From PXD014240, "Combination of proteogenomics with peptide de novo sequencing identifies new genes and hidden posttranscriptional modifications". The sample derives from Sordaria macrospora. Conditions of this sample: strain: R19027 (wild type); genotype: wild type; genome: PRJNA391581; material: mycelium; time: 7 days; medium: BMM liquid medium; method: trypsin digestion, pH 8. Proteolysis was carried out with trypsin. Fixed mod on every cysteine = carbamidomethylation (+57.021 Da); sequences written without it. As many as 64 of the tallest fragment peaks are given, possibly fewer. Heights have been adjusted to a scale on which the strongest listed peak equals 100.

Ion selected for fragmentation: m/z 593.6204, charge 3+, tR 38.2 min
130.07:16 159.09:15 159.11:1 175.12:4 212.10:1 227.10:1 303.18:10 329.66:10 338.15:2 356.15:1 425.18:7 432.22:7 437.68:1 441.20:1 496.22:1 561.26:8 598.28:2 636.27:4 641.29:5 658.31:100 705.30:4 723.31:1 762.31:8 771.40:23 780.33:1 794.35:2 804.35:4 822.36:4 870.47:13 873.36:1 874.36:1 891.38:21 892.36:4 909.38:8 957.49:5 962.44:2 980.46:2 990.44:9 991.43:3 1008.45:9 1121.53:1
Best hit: AEHSPNWSVLPEEQR
Match probability: 99%
Mods: none; Theoretical neutral mass: 1777.8384 Da; Mass error: +0.6 ppm; Backbone bonds with an ion: 11 of 14; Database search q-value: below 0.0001; Taxon: Sordaria macrospora
Ion assignments:
130.07 16 n/a
159.09 15 W immonium
159.11 1 n/a
175.12 4 y1
212.10 1 internal PN
227.10 1 internal PE
303.18 10 y2
329.66 10 y5++
338.15 2 b3
356.15 1 internal PEE
425.18 7 b4
432.22 7 y3
437.68 1 n/a
441.20 1 n/a
496.22 1 b9-NH3++
561.26 8 y4
598.28 2 n/a
636.27 4 b6
641.29 5 y5-NH3
658.31 100 y5
705.30 4 n/a
723.31 1 n/a
762.31 8 n/a
771.40 23 y6
780.33 1 n/a
794.35 2 b14-NH3++
804.35 4 n/a
822.36 4 b7
870.47 13 y7
873.36 1 n/a
874.36 1 n/a
891.38 21 b8-H2O
892.36 4 b8-NH3
909.38 8 b8
957.49 5 y8
962.44 2 n/a
980.46 2 a9
990.44 9 b9-H2O
991.43 3 b9-NH3
1008.45 9 b9
1121.53 1 b10